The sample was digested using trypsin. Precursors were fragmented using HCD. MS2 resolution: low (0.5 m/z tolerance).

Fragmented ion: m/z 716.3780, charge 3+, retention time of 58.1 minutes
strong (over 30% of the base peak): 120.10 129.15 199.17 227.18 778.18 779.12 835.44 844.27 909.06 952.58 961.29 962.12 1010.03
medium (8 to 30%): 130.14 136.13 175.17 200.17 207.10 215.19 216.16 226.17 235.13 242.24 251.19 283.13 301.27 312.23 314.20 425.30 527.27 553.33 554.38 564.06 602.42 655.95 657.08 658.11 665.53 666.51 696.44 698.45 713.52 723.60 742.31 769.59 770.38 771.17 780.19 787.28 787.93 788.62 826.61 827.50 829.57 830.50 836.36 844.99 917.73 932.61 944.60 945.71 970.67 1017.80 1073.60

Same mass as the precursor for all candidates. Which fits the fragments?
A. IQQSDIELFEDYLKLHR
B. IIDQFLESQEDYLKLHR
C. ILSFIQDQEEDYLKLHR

Best fit: C

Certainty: near certain, 99%
Peaks accounted for: 961.29 y15(2+), 120.10 imm. F, 199.17 a2, 844.27 y13(2+), 227.18 b2, 136.13 imm. Y, 723.60 y11(2+), 787.28 y12(2+), 917.73 y14(2+), 425.30 y3, 175.17 y1, 829.57 y6, 1017.80 y16(2+), 553.33 y4, 666.51 y5, 945.71 b8, 1073.60 y8, 312.23 y2, 830.50 y6 isotope, 314.20 b3, 944.60 y7